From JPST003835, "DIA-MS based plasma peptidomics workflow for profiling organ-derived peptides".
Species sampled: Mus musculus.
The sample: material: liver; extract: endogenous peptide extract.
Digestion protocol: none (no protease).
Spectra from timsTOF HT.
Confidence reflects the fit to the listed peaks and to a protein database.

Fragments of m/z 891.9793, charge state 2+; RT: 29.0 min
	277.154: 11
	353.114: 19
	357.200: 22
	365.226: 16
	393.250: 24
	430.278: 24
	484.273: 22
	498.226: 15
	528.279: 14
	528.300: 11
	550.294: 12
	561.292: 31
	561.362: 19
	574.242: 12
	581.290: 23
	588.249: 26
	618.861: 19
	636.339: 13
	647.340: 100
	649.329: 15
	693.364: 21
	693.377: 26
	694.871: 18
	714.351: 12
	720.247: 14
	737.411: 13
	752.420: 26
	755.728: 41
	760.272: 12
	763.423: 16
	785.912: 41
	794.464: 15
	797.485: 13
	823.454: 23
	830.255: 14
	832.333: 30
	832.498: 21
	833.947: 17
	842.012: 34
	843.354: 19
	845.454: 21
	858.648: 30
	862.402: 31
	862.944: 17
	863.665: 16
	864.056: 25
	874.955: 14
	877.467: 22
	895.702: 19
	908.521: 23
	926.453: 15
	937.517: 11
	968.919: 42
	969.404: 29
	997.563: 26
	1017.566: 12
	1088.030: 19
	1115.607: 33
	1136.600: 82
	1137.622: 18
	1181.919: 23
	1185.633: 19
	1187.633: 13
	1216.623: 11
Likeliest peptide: AGILENPKNQAPPGLYT, probability 0.90
Mods: none
Chemical formula: C80H127N21O25
Precursor error: +7.2 ppm
Share of listed intensity explained: 22%
Backbone bonds with an ion: 6 of 16
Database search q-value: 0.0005
Neutral mass: 1781.944 Da
Order not shown by the fragments: A1-E5, P7-K8, Q10-A11, P13-T17
Assigned peaks:
  484.273 b5
  528.279 PPGLY internal
  550.294 y5
  581.290 b6-NH3
  647.340 y6
  823.454 b8
  937.517 b9
  1136.600 b11
  1185.633 y11
  1216.623 b12-NH3